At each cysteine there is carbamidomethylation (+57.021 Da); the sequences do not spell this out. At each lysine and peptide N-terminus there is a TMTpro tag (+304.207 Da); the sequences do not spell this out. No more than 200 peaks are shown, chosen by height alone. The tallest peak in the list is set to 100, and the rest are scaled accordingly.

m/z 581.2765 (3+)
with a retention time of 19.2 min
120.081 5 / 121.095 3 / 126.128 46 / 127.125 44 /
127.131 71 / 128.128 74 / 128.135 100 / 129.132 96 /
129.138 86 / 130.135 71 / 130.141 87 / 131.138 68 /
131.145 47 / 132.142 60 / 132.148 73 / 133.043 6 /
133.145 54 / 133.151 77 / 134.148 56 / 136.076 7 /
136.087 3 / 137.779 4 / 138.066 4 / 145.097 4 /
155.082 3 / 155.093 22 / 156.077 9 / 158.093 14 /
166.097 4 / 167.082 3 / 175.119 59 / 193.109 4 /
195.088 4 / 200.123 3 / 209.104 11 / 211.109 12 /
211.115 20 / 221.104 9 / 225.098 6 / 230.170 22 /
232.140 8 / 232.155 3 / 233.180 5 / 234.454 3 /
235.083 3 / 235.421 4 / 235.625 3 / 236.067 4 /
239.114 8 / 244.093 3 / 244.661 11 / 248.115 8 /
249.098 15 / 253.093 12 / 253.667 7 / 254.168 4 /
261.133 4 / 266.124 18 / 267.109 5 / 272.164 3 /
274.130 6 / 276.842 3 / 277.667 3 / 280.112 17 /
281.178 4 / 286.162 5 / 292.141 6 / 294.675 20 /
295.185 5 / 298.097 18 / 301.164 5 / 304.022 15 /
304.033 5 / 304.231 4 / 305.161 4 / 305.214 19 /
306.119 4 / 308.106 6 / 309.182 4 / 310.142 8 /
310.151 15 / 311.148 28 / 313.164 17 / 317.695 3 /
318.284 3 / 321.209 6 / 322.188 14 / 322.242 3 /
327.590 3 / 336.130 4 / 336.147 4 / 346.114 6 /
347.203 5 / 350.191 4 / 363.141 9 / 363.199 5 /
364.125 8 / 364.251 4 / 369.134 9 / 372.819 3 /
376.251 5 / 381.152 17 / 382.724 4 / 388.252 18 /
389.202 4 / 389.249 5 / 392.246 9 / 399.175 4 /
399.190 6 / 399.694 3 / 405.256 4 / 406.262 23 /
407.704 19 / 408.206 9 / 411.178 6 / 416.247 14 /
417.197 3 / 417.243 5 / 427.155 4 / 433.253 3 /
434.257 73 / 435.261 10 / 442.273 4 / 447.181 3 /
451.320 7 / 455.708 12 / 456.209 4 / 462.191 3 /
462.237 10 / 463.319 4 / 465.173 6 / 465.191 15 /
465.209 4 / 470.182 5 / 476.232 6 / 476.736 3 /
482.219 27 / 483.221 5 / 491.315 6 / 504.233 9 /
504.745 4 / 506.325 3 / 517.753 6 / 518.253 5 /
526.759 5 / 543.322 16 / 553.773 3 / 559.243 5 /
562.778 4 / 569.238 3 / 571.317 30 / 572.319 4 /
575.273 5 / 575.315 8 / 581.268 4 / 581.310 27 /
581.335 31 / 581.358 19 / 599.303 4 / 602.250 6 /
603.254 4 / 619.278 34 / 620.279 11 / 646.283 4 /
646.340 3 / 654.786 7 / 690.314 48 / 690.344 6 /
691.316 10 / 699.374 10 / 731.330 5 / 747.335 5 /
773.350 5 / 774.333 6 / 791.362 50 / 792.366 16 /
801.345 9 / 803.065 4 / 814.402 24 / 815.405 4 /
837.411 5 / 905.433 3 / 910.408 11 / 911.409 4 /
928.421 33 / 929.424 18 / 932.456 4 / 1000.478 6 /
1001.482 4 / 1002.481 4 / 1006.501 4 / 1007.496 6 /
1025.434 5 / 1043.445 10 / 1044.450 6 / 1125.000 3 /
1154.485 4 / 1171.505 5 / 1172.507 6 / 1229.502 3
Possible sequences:
1) EHQDHTAHCFR (prob. 0.99)
Mods: only the fixed ones
Elemental formula: C67[13C]7H109N23[15N]2O22S
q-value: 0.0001
Protein match: ATP-binding cassette, subfamily A (ABC1), member 8a (Abca8a, D3ZCF8)
Protein positions: 159-169
Measured neutral mass: 1740.808 Da
Order not fixed by the main ion series: none
Ions assigned:
- 175.119: y1
- 322.188: y2
- 482.219: y3
- 619.278: y4
- 310.142: y4²⁺
- 690.314: y5
- 791.362: y6
- 928.421: y7
- 1043.445: y8
- 1171.505: y9
- 654.786: y10²⁺
- 434.257: b1
- 571.317: b2
- 286.162: b2²⁺
- 699.374: b3
- 350.191: b3²⁺
- 814.402: b4
- 407.704: b4²⁺
- 476.232: b5²⁺
- 526.759: b6²⁺
- 158.093: y1-NH3
- 305.161: y2-NH3
- 465.191: y3-NH3
- 602.250: y4-NH3
- 773.350: y6-H2O
- 774.333: y6-NH3
- 910.408: y7-H2O
- 455.708: y7-H2O²⁺
- 1025.434: y8-H2O
- 1154.485: y9-NH3
- 399.190: b4-NH3²⁺
- 517.753: b6-H2O²⁺
- 406.262: a1
- 543.322: a2
- 575.273: precursor-H2O³⁺
- 209.104: internal AH
- 221.104: internal HT-H2O
- 225.098: internal DH-CO
- 239.114: internal HT
- 244.093: internal QD
- 253.093: internal DH
- 266.124: internal HQ
- 280.112: internal CF-CO
- 292.141: internal HTA-H2O
- 298.097: internal HC
- 308.106: internal CF
- 310.151: internal HTA
- 369.134: internal AHC
- 381.152: internal HQD
- 470.182: internal TAHC
- 120.081: immonium F
- 133.043: immonium C(cam)
- 305.214: tag ion
- 126.128: tag reporter
- 127.125: tag reporter
- 127.131: tag reporter
- 128.128: tag reporter
- 128.135: tag reporter
- 129.132: tag reporter
- 129.138: tag reporter
- 130.135: tag reporter
- 130.141: tag reporter
- 131.138: tag reporter
- 131.145: tag reporter
- 132.142: tag reporter
- 132.148: tag reporter
- 133.145: tag reporter
- 133.151: tag reporter
- 134.148: tag reporter
- 399.694: b4-NH3²⁺+i
- 408.206: b4²⁺+i
- 435.261: b1+i
- 456.209: y7-H2O²⁺+i
- 476.736: b5²⁺+i
- 483.221: y3+i
- 518.253: b6-H2O²⁺+i
- 572.319: b2+i
- 603.254: y4-NH3+i
- 620.279: y4+i
- 691.316: y5+i
- 792.366: y6+i
- 815.405: b4+i
- 911.409: y7-H2O+i
- 929.424: y7+i
- 1044.450: y8+i
- 1172.507: y9+i

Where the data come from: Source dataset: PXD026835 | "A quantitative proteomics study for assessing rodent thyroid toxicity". Sample species: Rattus norvegicus. Proteolytic enzyme: trypsin. The instrument in this experiment was Q Exactive HF; ions were fragmented by HCD.